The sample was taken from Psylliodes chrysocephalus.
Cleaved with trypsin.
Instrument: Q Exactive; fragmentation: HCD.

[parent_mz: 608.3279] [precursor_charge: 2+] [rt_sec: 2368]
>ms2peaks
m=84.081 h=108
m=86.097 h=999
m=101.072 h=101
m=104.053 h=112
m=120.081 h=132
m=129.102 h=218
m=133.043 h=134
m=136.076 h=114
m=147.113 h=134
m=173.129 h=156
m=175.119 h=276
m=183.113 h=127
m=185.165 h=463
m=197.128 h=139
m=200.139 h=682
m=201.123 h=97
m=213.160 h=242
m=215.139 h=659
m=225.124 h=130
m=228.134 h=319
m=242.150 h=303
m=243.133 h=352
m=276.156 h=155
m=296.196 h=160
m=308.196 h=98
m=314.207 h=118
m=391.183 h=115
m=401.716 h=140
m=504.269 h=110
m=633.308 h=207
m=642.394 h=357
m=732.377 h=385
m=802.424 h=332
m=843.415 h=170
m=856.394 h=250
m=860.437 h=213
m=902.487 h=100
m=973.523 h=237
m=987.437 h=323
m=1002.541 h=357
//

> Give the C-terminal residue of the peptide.
Lysine, written K.

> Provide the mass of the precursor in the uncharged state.
1214.641 Da, where the mass equals 2 times (m/z − 1.00728).

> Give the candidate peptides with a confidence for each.
EIIQVEIDEK - very high

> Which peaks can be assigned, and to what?
147.113: y1+
276.156: y2+
391.183: y3+
504.269: y4+
633.308: y5+
732.377: y6+
860.437: y7+
973.523: y8+
243.133: b2+
129.102: y1-H2O+
843.415: y7-NH3+
225.124: b2-H2O+
215.139: a2+
84.081: immonium K-NH3
86.097: immonium L/I
101.072: immonium Q